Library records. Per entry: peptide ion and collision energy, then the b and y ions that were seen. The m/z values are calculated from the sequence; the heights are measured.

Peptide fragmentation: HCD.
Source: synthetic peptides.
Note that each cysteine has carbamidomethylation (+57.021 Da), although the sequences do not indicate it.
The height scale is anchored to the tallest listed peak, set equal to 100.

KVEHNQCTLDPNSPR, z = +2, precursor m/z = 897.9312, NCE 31
175.119 1 y1+
228.171 1 b2+
272.172 4 y2+
357.213 2 b3+
359.204 3 y3+
473.247 1 y4+
494.272 7 b4+
570.299 100 y5+
608.315 3 b5+
685.326 5 y6+
719.828 11 y12++
736.374 3 b6+
784.350 6 y13++
798.410 2 y7+
833.884 3 y14++
896.404 2 b7+
899.458 4 y8+
997.452 1 b8+
1059.489 6 y9+
1110.536 2 b9+
1187.547 5 y10+
1225.563 34 b10+
1301.590 10 y11+
1436.659 1 b12+
1438.649 4 y12+
1523.691 1 b13+
1567.692 1 y13+

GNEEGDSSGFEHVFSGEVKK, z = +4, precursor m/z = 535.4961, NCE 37
147.113 68 y1+
172.072 67 b2+
187.642 4 y3++
275.208 49 y2+
280.674 4 y5++
301.114 26 b3+
344.194 5 y9+++
374.276 22 y3+
430.157 7 b4+
436.231 4 y11+++
515.788 41 y9++
560.340 19 y5+
580.309 15 y10++
647.372 43 y6+
653.843 17 y11++
682.354 100 y12++
725.870 49 y13++
769.386 32 y14++
794.441 78 y7+
855.410 12 y16++
893.509 41 y8+
1030.568 14 y9+
1159.611 6 y10+

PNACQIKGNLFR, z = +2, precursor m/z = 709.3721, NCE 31
175.119 50 y1+
212.103 74 b2+
283.140 60 b3+
322.187 12 y2+
435.271 9 y3+
443.171 24 b4+
488.290 2 y8++
549.314 10 y4+
568.306 21 y9++
571.229 29 b5+
603.824 50 y10++
606.336 96 y5+
660.846 65 y11++
684.313 22 b6+
734.431 100 y6+
812.408 8 b7+
847.515 49 y7+
869.430 3 b8+
975.573 37 y8+
983.473 3 b9+
1096.557 3 b10+
1135.604 36 y9+
1206.641 30 y10+
1243.625 4 b11+
1320.684 11 y11+

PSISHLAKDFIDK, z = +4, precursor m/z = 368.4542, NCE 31
147.113 54 y1+
185.092 22 b2+
261.637 22 b5++
262.140 100 y2+
298.176 8 b3+
317.175 12 b9+++
318.179 10 b6++
375.224 34 y3+
383.211 7 y6++
385.208 7 b4+
391.880 6 y10+++
417.745 8 b8++
418.729 10 y7++
458.586 6 y12+++
475.259 20 b9++
475.271 20 y8++
522.292 39 y4+
543.801 14 y9++
548.793 8 b10++
587.317 59 y10++
635.351 7 b6+
637.319 32 y5+
765.414 20 y6+
836.451 29 y7+
949.535 23 y8+